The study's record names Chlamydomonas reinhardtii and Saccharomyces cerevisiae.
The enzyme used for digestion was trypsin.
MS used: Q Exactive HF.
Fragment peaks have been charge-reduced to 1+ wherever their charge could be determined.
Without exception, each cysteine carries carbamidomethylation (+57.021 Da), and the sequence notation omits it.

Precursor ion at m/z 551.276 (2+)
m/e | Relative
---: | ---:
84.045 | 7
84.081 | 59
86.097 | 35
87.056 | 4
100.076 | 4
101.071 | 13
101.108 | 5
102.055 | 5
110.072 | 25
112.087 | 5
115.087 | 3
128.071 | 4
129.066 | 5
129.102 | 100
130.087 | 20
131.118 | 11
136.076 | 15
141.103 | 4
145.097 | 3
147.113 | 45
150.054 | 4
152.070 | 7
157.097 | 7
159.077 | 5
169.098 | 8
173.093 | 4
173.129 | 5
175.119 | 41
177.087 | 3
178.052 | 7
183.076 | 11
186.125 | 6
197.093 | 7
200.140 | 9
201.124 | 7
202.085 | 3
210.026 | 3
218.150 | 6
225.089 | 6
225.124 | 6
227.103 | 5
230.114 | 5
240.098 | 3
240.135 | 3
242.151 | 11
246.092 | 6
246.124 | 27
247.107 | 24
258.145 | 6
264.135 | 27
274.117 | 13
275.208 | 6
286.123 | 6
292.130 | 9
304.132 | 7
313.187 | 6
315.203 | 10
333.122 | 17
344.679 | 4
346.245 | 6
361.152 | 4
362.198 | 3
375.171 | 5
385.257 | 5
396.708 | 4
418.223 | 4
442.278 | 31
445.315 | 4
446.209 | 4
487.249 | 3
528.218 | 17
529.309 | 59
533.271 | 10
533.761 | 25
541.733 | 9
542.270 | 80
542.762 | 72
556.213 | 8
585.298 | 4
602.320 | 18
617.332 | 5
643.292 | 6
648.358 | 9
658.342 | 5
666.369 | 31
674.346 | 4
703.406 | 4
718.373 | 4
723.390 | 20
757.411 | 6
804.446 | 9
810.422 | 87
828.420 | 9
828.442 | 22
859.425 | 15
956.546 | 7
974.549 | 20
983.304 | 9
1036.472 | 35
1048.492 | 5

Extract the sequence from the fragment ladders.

The precursor's neutral mass is 1100.537 Da, given m/z 551.276 and charge 2+.

From the C-terminus, the y series, with water plus one proton (19.018) as its origin:
y1 175.119: +156.101 = R
y3 385.257: +210.138 = a gap (could be L/I + P, in either order)
y4 442.278: +57.021 = G
y5 529.309: +87.031 = S
y6 666.369: +137.060 = H
y7 723.390: +57.021 = G
y8 810.422: +87.032 = S
From: last y ion; to: whole peptide (MH+); difference: 291.12 = a gap (could be Q + Y, in either order)

Putting the steps together: [gap 291.12]SGHSG[gap 210.138]R. This is not a full sequence.

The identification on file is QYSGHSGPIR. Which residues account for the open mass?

QY weighs 291.122, for the gap of 291.12.
PI weighs 210.137, for the gap of 210.138.
Its calculated mass is 1100.536 Da, and the precursor gives 1100.537.

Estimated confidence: 0.99
Annotation:
mz,ion
810.422,y8
542.270,parent-H2O++
542.762,parent-NH3++
529.309,y5
175.119,y1
86.097,immonium L/I
442.278,y4
666.369,y6
264.135,a2
110.072,immonium H
723.390,y7
136.076,immonium Y
274.117,b2-H2O
101.071,a1
292.130,b2
648.358,y6-H2O
556.213,b5-NH3
84.045,immonium Q-NH3
385.257,y3
112.087,immonium R-NH3
361.152,b3-H2O
396.708,y8-H2O++
362.198,y7++
487.249,y9++